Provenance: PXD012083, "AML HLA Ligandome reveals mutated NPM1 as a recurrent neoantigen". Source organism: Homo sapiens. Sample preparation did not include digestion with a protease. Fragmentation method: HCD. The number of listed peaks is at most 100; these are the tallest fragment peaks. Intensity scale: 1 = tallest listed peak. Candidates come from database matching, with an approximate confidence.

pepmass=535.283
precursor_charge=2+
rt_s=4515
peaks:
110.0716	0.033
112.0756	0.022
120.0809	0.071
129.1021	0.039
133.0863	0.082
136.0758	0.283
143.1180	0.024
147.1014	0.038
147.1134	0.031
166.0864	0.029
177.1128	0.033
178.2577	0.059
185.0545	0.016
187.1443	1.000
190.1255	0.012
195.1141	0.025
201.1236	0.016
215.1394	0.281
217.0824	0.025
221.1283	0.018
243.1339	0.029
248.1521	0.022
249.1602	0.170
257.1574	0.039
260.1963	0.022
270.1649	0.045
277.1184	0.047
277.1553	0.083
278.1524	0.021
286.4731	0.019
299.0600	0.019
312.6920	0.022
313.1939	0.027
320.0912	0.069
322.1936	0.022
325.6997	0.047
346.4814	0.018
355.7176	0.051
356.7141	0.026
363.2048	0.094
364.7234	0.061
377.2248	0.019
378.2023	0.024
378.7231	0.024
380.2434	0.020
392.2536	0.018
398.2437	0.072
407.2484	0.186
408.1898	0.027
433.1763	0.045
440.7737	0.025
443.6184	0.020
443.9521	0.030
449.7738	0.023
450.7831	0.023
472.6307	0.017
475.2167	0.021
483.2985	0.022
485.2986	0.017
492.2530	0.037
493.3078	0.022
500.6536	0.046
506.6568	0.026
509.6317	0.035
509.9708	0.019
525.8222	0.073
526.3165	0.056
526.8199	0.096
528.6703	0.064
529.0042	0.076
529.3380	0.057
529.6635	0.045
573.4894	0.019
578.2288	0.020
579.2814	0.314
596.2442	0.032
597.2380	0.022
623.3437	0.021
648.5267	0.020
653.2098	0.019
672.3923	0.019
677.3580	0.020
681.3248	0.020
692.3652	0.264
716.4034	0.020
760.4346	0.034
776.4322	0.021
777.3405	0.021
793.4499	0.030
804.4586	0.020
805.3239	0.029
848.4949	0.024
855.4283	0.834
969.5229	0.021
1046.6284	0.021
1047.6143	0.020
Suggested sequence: TLYISECLK, 99%
Calculated monoisotopic mass: 1068.5525 Da | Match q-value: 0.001 | Protein's organism: Homo sapiens
Assigned peaks:
129.1021,y1-18
136.0758,imm. Y
147.1134,y1
187.1443,a2
201.1236,int(IS)
215.1394,b2
217.0824,int(SE)
249.1602,int(LY-28)
260.1963,y2
277.1553,int(LY)
320.0912,int(SEC)
363.2048,y3
378.2023,b3
433.1763,int(ISEC)
492.2530,y4
579.2814,y5
692.3652,y6
855.4283,y7